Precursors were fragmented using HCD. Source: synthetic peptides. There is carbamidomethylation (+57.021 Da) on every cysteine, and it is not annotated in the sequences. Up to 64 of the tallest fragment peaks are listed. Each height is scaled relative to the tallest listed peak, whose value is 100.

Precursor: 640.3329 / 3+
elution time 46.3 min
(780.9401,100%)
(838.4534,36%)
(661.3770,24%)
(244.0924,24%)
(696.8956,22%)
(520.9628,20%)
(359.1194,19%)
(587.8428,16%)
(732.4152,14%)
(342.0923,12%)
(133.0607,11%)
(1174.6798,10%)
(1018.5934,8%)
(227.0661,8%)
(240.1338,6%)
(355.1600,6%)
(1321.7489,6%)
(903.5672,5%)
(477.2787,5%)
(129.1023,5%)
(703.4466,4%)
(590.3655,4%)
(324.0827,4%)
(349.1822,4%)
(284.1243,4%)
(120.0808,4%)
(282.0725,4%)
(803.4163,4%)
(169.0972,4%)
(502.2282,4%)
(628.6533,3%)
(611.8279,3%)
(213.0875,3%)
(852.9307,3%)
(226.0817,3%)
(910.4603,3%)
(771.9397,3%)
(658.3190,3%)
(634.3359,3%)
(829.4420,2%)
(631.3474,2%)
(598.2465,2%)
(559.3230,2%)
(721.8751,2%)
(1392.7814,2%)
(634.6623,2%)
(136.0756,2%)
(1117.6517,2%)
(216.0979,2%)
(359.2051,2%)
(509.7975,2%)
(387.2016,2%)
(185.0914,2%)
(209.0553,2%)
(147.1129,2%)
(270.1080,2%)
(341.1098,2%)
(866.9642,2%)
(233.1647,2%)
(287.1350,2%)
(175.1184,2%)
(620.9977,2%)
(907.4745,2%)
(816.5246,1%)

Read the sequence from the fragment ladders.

Taking the precursor at m/z 640.3329 with its charge of 3+, we get a neutral mass of 1917.977 Da.

The y series is read from the C-terminus and starts from water plus a proton (19.018):
y1 175.1184: +156.1006 = R
y3 349.1822: +174.0638 = maybe S + S
y4 477.2787: +128.0965 = K
y5 590.3655: +113.0868 = L/I
y6 703.4466: +113.0811 = L/I
y7 816.5246: +113.0780 = L/I
y8 903.5672: +87.0426 = S
y9 1018.5934: +115.0262 = D
y10 1117.6517: +99.0583 = V
y11 1174.6798: +57.0281 = G
y12 1321.7489: +147.0691 = F
y13 1392.7814: +71.0325 = A
Beyond the last y ion, up to the whole peptide (MH+): 526.20 = a stretch that the mass alone does not identify

b ions, from the N-terminus, starting at a proton (1.007):
b2 244.0924: +243.0851 = perhaps D + Q, or E + N, or G + W (order unknown)
b3 359.1194: +115.0270 = D
b(n) 598.2465: +239.1271 = a stretch that the mass alone does not identify

Joining the ladders at b 359.1194 and y 1392.7814: 168.09 = perhaps A + P (order unknown)

These singly charged ions give only part of the sequence: [243.0851]D[168.09]AFGVDSLLLK[174.0638]R. I and L are not distinguished.

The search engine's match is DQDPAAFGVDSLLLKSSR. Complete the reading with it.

The gap of 243.0851 is DQ, calculated 243.086.
The gap of 168.09 is PA, calculated 168.090.
The gap of 174.0638 is SS, calculated 174.064.
Its calculated mass is 1917.980 Da, and the precursor gives 1917.977.

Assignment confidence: firm
What each peak is: 780.9401 [y15(2+)], 838.4534 [y16(2+)], 661.3770 [y12(2+)], 244.0924 [b2], 696.8956 [y13(2+)], 520.9628 [y15(3+)], 359.1194 [b3], 587.8428 [y11(2+)], 732.4152 [y14(2+)], 342.0923 [b3-17], 1174.6798 [y11], 1018.5934 [y9], 227.0661 [b2-17], 240.1338 [int. PAA], 355.1600 [int. DPAA], 1321.7489 [y12], 903.5672 [y8], 477.2787 [y4], 703.4466 [y6], 590.3655 [y5], 349.1822 [y3], 284.1243 [int. DPA], 120.0808 [imm. F], 169.0972 [int. PA], 213.0875 [int. DP], 226.0817 [b2-18], 771.9397 [y15-18(2+)], 634.3359 [parent-18(3+)], 829.4420 [y16-18(2+)], 598.2465 [b6], 1392.7814 [y13], 634.6623 [parent-17(3+)], 1117.6517 [y10], 216.0979 [a2], 509.7975 [y9(2+)], 387.2016 [int. PAAF], 185.0914 [int. DP-28], 341.1098 [b3-18], 175.1184 [y1], 816.5246 [y7]